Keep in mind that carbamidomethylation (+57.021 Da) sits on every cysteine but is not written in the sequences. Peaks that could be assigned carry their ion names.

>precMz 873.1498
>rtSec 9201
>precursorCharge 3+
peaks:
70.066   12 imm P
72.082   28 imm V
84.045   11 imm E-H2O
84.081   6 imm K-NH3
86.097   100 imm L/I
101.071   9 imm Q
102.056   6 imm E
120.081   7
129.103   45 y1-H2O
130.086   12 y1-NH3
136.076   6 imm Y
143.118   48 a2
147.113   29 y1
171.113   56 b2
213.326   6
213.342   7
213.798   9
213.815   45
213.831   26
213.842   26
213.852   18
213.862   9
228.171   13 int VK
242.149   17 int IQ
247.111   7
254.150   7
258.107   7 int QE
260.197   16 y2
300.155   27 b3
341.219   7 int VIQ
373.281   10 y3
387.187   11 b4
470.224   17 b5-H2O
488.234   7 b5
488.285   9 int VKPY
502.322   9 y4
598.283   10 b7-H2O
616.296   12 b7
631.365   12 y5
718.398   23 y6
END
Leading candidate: GLESTGAIVKPYVIQETLSEEILK [strong]
Formula: C118H197N27O39
Share of listed intensity explained: 78%
Backbone bonds with an ion: 11 of 23
Protein match: NAD(P)H:quinone oxidoreductase, type IV (CNAG_03948, J9VH22)
Location: 28-51
Taxon: Cryptococcus neoformans
Observed mass: 2616.428 Da

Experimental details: Origin (species): Cryptococcus neoformans VNI. Sample details: strain: clinical isolate 2807 (VNI); material: cytoplasmic protein extract of yeast cells; medium: minimal medium. The digest was prepared with trypsin. Instrument: Q Exactive HF.